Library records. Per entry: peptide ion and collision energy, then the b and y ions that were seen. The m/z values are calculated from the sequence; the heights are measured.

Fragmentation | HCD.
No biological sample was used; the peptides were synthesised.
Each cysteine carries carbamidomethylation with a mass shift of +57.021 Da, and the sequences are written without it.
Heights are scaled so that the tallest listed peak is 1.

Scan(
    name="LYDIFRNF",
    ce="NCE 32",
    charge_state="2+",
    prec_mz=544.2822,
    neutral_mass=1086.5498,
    masses=np.array([166.09,277.15,392.18,436.23,583.30,696.38,808.44,811.41,922.48,974.47]),
    heights=np.array([0.020,0.090,0.140,0.060,0.260,0.310,0.010,1.000,0.020,0.290]),
    assignment=["y1","b2","b3","y3","y4","y5","b6","y6","b7","y7"]
)

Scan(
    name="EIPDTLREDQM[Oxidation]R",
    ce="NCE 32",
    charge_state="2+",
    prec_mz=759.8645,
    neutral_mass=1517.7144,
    masses=np.array([175.12,243.13,450.21,532.76,565.24,590.27,638.80,694.28,695.34,825.45,954.49,1069.52,1197.57]),
    heights=np.array([0.333,0.111,0.519,0.889,0.074,0.037,0.444,0.074,0.407,0.074,0.074,1.000,0.074]),
    assignment=["y1","b2","y3","y8^2","y4","y9^2","y10^2","y5","y11^2","b7","b8","b9","b10"]
)

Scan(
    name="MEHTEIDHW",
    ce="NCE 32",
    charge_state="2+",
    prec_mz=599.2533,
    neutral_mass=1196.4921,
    masses=np.array([205.10,261.09,342.16,398.15,457.18,469.21,499.20,533.73,570.27,628.24,699.31,741.32,800.36,856.35,937.42,1066.46]),
    heights=np.array([1.000,0.081,0.354,0.344,0.131,0.636,0.091,0.071,0.081,0.111,0.101,0.061,0.303,0.232,0.111,0.040]),
    assignment=["y1","b2","y2","b3","y3","y7^2","b4","y8^2","y4","b5","y5","b6","y6","b7","y7","y8"]
)

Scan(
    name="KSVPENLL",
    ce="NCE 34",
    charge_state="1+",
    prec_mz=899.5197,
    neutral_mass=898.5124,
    masses=np.array([216.13,245.19,315.20,359.23,488.27,541.30,585.32,655.34,684.39,768.43]),
    heights=np.array([0.020,0.030,0.120,0.090,0.020,0.100,1.000,0.070,0.090,0.110]),
    assignment=["b2","y2","b3","y3","y4","b5","y5","b6","y6","b7"]
)